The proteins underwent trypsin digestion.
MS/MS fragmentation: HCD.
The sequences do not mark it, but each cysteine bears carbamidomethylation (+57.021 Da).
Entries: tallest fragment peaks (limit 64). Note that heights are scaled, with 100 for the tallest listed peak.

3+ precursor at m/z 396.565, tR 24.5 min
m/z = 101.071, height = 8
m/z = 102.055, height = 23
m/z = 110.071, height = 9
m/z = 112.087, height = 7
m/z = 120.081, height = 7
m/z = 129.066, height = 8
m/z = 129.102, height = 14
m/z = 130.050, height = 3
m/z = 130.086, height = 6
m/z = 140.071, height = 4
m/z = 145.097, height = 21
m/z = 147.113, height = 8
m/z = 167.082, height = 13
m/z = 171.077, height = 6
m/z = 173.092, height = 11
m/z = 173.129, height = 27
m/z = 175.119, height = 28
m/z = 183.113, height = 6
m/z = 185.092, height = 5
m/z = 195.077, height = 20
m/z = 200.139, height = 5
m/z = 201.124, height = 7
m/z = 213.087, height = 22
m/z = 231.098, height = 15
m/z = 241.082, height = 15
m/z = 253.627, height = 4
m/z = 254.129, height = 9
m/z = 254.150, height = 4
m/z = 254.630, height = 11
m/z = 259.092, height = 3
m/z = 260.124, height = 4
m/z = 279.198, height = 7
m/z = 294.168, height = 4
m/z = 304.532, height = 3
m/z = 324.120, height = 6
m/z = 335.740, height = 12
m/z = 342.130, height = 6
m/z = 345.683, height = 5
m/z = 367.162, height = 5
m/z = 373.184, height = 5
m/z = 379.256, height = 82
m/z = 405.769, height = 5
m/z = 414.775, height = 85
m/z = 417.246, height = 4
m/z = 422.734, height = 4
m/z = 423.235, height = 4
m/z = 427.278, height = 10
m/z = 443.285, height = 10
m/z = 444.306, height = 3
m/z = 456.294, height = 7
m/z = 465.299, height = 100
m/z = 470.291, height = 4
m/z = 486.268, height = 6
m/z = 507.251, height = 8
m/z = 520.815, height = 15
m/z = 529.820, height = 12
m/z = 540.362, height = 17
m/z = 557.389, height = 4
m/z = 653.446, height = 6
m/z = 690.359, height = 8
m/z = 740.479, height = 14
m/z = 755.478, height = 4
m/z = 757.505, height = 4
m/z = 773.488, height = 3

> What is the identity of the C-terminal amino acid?
The residue is arginine (R).

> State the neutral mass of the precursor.
The calculation (m/z − 1.00728) × 3 returns 1186.673 Da.

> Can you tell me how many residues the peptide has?
It has 10 residues.

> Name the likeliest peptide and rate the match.
EETASLLLRR (prob. 99%)

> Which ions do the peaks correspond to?
102.055 a1, 112.087 R-NH3 immonium, 145.097 int TA-CO, 173.092 int TA, 173.129 int SL-CO, 175.119 y1, 183.113 int SL-H2O, 201.124 int SL, 231.098 a2, 241.082 b2-H2O, 259.092 b2, 260.124 int TAS, 279.198 y4++, 335.740 y5++, 342.130 b3-H2O, 379.256 y6++, 405.769 y7-H2O++, 414.775 y7++, 427.278 y3-NH3, 444.306 y3, 456.294 y8-H2O++, 465.299 y8++, 520.815 y9-H2O++, 529.820 y9++, 540.362 y4-NH3, 557.389 y4, 653.446 y5-NH3, 740.479 y6-NH3, 757.505 y6

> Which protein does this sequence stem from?
Carboxylesterase 1C (Ces1c, P23953), residues 362 to 371 (other genes whose proteins hold it: 1).

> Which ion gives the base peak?
Peak m/z 465.299 -> y8++: the last 8 residues (TASLLLRR), charge 2+.